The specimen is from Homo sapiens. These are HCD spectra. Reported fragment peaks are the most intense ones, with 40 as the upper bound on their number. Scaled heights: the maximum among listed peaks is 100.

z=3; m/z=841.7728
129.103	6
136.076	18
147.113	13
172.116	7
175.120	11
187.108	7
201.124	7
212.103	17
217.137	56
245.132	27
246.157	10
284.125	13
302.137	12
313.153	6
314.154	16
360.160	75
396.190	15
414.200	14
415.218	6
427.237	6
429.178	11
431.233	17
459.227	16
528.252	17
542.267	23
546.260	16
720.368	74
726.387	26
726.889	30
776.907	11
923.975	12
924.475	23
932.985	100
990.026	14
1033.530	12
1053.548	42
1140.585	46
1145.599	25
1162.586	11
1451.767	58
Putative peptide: MIDVSLPNTTPTISPHVPEFTAR
Estimated confidence: 99%
Mods: none
Elemental formula: C112H179N29O35S
Theoretical neutral mass: 2522.2839 Da
Precursor error: +5.0 ppm
Taxon: Homo sapiens
Measured neutral mass: 2522.297 Da
Order not fixed by the main ion series: M1-I2, P7-T9, P11-I13, P15-V17, P18-T21
Ions assigned:
175.120 → y1
246.157 → y2
720.368 → y6
1053.548 → y9
1140.585 → y10
1451.767 → y13
726.387 → y13++
776.907 → y14++
932.985 → y17++
245.132 → b2
360.160 → b3
459.227 → b4
546.260 → b5
923.975 → y17-H2O++
924.475 → y17-NH3++
528.252 → b5-H2O
217.137 → a2
431.233 → a4
187.108 → int VS
201.124 → int SL
212.103 → int PN
284.125 → int DVS-H2O
302.137 → int DVS
313.153 → int PNT
414.200 → int PNTT
415.218 → int IDVS
726.889 → y13++ M+1